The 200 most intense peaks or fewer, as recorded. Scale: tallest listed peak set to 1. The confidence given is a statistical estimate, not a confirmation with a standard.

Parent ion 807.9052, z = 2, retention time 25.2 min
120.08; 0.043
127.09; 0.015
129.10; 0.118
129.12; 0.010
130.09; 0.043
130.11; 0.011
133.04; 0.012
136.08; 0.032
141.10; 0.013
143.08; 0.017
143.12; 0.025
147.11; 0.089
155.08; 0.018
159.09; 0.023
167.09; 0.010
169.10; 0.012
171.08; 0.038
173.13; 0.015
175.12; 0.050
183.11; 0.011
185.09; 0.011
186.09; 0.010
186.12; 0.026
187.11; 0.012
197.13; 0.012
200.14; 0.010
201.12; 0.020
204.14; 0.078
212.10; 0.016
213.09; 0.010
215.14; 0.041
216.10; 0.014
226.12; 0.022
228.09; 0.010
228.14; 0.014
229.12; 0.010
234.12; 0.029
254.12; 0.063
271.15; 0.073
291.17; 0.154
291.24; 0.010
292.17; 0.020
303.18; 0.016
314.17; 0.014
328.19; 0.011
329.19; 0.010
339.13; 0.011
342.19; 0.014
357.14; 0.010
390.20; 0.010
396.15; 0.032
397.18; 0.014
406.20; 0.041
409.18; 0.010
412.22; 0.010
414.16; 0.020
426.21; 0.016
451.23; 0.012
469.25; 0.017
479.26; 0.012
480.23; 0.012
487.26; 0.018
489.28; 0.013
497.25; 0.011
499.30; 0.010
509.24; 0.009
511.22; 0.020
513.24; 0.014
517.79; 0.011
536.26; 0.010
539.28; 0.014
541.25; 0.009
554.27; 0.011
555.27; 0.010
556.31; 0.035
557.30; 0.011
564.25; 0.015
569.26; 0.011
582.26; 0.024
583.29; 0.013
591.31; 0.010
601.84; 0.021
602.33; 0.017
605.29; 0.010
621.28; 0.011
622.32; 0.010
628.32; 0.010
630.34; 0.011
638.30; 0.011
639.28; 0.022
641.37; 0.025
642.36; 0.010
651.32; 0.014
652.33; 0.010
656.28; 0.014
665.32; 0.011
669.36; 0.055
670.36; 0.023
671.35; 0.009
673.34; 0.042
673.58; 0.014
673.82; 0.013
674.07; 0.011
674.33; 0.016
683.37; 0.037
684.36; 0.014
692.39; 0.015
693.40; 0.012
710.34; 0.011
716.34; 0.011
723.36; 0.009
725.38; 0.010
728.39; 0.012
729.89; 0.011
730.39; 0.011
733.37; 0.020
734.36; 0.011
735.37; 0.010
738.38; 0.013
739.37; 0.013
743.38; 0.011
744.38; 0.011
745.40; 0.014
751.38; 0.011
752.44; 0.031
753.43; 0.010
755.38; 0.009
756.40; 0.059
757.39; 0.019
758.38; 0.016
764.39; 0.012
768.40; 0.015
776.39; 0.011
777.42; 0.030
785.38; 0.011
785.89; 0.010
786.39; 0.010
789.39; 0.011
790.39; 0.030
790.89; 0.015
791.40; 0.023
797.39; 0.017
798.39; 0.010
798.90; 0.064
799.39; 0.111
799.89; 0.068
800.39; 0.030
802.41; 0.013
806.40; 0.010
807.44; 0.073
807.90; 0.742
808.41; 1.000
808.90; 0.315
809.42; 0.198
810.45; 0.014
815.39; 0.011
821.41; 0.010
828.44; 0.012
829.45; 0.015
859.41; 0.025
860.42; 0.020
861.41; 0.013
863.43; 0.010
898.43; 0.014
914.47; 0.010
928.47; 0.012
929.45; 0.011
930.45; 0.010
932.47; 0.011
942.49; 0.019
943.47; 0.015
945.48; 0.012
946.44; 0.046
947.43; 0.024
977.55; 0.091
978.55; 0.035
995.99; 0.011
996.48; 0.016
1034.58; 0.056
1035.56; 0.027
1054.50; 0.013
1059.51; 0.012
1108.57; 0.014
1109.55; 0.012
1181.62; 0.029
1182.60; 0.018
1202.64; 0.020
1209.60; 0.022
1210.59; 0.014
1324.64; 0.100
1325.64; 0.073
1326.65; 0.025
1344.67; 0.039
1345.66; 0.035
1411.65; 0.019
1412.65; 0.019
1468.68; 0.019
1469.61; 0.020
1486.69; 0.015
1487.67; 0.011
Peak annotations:
147.11: y1
204.14: y2
291.17: y3
406.20: y4
859.41: y8
946.44: y9
1059.51: y10
1344.67: y13
271.15: b2
469.25: b4
669.36: b6
756.40: b7
942.49: b8
1209.60: b11
1324.64: b12
1411.65: b13
1468.68: b14
129.10: y1-H2O
130.09: y1-NH3
186.12: y2-H2O
187.11: y2-NH3
656.28: y7-NH3
254.12: b2-NH3
738.38: b7-H2O
739.37: b7-NH3
641.37: a6
798.90: precursor-H2O++
799.39: precursor-NH3++
807.90: precursor++
173.13: int. SI-CO
183.11: int. SI-H2O
201.12: int. SI
159.09: imm(W)
130.11: y1-H2O M+1
292.17: y3 M+1
799.89: precursor-NH3++ M+1
800.39: precursor-NH3++ M+2
860.42: y8 M+1
947.43: y9 M+1
1325.64: b12 M+1
1326.65: b12 M+2
1412.65: b13 M+1
First choice: NRPTSISWD[Dehydrated]GLDSGK (prob. 85%) / something else (prob. 15%)
Modified residues: dehydration on D9
Theoretical neutral mass: 1613.7798 Da
Bond coverage: 10 of 14
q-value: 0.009
Precursor neutral mass: 1613.796 Da

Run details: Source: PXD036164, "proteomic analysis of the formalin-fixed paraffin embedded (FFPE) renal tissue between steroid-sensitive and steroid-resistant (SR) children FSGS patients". Taxonomy: Homo sapiens. Experimental condition: material: kidney biopsy, formalin-fixed paraffin-embedded; clinical group: focal segmental glomerulosclerosis (children). Protein cleavage by trypsin. The instrument in this experiment was Q Exactive HF; ions were fragmented by HCD.